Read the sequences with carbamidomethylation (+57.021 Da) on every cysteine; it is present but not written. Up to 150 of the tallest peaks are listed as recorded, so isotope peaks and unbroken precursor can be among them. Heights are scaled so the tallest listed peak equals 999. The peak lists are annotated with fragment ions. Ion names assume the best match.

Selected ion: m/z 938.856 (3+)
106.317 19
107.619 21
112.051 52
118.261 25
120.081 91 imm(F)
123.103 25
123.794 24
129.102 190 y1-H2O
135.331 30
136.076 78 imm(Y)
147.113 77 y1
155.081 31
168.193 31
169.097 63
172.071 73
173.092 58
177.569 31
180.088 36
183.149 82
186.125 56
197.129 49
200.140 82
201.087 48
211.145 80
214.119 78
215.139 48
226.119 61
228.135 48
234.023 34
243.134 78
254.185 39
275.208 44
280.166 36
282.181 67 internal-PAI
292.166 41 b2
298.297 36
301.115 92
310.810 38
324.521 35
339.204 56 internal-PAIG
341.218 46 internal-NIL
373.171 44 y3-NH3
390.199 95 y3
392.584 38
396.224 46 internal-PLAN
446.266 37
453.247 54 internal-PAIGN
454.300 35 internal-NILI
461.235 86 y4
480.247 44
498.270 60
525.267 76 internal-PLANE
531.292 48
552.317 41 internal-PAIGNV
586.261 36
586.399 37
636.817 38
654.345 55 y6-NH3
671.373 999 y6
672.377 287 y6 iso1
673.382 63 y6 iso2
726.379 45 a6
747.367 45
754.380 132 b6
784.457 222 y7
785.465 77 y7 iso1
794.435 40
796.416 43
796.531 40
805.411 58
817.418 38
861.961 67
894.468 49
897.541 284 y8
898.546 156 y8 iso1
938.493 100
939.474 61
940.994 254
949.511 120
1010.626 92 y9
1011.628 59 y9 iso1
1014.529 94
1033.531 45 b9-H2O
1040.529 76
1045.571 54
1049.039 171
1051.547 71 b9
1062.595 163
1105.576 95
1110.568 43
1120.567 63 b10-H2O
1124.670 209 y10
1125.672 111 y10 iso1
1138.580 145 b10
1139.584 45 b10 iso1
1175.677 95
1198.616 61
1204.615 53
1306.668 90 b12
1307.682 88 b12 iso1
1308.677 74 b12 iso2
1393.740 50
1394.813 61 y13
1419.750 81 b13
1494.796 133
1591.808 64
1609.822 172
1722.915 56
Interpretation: YKLDFSPLSSPAIGNVNILIPLANEK picked at isotope +1 (strong)
Molecular formula: C130H209N31O38
Observed mass: 2813.546 Da (M+1 peak)

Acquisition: Sample: Borreliella burgdorferi. Sample conditions: run type: fraction series; strain: B31-5A4; extract: total proteome, high pH reversed-phase fractionation; fraction: fraction 1.